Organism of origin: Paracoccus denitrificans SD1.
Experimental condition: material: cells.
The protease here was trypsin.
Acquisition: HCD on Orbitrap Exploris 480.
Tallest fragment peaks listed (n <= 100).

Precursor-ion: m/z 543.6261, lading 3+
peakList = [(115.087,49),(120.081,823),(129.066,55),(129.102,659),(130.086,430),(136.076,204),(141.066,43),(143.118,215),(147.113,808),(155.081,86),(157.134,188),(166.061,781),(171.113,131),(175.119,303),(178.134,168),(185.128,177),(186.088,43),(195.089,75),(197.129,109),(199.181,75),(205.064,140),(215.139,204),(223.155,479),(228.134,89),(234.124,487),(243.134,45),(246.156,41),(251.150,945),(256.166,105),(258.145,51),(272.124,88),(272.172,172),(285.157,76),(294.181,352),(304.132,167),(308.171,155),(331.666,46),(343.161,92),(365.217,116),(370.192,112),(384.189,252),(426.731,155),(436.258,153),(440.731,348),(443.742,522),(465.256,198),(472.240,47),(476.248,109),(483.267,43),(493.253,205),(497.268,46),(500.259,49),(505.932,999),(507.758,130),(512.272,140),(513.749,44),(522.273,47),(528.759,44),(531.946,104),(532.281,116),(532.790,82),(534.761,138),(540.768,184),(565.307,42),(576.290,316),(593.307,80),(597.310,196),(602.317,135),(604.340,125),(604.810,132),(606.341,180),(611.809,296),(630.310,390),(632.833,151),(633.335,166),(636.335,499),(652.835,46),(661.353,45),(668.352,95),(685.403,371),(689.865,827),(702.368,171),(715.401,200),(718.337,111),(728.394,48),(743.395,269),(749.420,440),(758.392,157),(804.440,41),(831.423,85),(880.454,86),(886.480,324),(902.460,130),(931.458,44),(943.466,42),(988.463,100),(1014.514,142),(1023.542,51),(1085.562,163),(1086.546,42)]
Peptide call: IHGLNAHHIAEAAFK, 0.99
Modifications: none; Error: -1.1 ppm; Share of listed intensity explained: 60%; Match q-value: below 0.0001
Peak labels: 147.113 (y1 +K), 294.181 (y2 +F), 365.217 (y3 +A), 436.258 (y4 +A), 636.335 (y6 +AE), 749.420 (y7 +I), 886.480 (y8 +H), 443.742 (y8 2+), 1023.542 (y9 +H), 512.272 (y9 2+), 604.810 (y11 2+ +NA), 661.353 (y12 2+ +L), 689.865 (y13 2+ +G), 758.392 (y14 2+ +H), 505.932 (y14 3+), 251.150 (b2 +IH), 308.171 (b3 +G), 606.341 (b6 +LNA), 743.395 (b7 +H), 880.454 (b8 +H), 440.731 (b8 2+), 497.268 (b9 2+ +I), 532.790 (b10 2+ +A), 597.310 (b11 2+ +E), 632.833 (b12 2+ +A), 668.352 (b13 2+ +A), 129.102 (y1-H2O), 130.086 (y1-NH3), 652.835 (y12-NH3 2+), 223.155 (a2), 715.401 (a7), 143.118 (internal-GL-CO), 157.134 (internal-IA-CO), 171.113 (internal-GL), 185.128 (internal-IA), 186.088 (internal-NA), 195.089 (internal-HG), 228.134 (internal-LN), 272.124 (internal-AEA), 285.157 (internal-GLN), 343.161 (internal-AEAA), 120.081 (imm F), 633.335 (b12 2+ M+1)